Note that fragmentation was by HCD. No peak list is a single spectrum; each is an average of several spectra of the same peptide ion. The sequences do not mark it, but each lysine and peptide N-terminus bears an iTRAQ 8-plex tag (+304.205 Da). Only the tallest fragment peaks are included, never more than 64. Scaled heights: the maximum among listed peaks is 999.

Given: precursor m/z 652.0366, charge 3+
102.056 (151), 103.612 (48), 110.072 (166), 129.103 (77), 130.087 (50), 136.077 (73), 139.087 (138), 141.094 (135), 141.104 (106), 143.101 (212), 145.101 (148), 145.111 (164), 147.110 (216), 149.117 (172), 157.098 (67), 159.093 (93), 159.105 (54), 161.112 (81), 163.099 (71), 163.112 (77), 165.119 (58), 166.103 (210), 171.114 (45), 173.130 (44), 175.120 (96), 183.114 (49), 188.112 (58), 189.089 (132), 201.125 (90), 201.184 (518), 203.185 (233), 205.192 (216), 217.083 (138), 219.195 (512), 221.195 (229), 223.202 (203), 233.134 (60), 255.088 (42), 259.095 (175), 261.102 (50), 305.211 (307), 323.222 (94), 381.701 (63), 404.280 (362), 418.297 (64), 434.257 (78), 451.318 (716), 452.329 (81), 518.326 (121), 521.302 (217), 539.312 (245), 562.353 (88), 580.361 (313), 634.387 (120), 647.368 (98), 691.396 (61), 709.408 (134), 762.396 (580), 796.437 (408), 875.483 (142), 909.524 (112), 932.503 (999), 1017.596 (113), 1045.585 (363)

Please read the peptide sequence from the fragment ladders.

The precursor, m/z 652.0366 with charge state 3+, has neutral mass 1953.088 Da.

y ladder as read from the C-terminus, with water plus a proton (19.018) as the base:
y1 451.318: +432.300 = K(+304.21)
y2 580.361: +129.043 = E
y3 709.408: +129.047 = E
y4 796.437: +87.029 = S
y5 909.524: +113.087 = L/I
End of the y ladder to MH+: 1044.57 = a gap (residues unknown)

From a start of one proton (1.007), the b ions read from the N-terminal end:
b1 404.280: +403.273 = V with the terminal +304.21
b2 518.326: +114.046 = N
b3 647.368: +129.042 = E
b4 762.396: +115.028 = D
b5 875.483: +113.087 = L/I
b6 932.503: +57.020 = G
b7 1045.585: +113.082 = L/I

The matched peptide is VNEDLGLLSEEK, calculated mass 1953.088 Da. Caveat: nothing in these steps tells L from I.

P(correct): 0.99
Ions assigned: b6 932.503, y1 451.318, b4 762.396, y4 796.437, b7 1045.585, b1 404.280, y2 580.361, intact tag 305.211, immonium E 102.056, b5 875.483, y3 709.408, b2 518.326, a7 1017.596, y5 909.524, b3 647.368, y2-H2O 562.353, y1 M+1 452.329, y3-H2O 691.396